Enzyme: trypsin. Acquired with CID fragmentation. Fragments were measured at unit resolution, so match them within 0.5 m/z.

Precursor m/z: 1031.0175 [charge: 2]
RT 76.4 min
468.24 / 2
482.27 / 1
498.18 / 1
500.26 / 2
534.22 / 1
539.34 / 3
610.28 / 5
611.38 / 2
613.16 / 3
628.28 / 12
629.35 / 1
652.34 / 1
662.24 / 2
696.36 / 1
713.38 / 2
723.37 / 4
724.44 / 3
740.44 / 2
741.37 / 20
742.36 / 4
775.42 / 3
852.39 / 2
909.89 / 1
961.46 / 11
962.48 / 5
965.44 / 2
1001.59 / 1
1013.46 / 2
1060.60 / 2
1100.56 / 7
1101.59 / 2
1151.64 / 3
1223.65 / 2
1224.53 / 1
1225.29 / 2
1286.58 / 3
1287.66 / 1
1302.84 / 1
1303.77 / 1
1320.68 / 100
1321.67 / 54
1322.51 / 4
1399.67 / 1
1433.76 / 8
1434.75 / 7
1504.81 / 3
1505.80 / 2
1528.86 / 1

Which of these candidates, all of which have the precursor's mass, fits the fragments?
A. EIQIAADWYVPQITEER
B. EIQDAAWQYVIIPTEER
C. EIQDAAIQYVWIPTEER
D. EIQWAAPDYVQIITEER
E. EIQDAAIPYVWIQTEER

E fits best.

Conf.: firm, 99%
Fragment matches: 468.24 b4-H2O; 534.22 y4; 539.34 b5-H2O; 610.28 b6-H2O; 628.28 b6; 629.35 b6 13C; 723.37 b7-H2O; 741.37 b7; 742.36 b7 13C; 775.42 y6; 961.46 y7; 962.48 y7 13C; 1100.56 b10; 1101.59 b10 13C; 1286.58 b11; 1287.66 b11 13C; 1320.68 y10; 1321.67 y10 13C; 1399.67 b12; 1433.76 y11; 1434.75 y11 13C; 1504.81 y12; 1505.80 y12 13C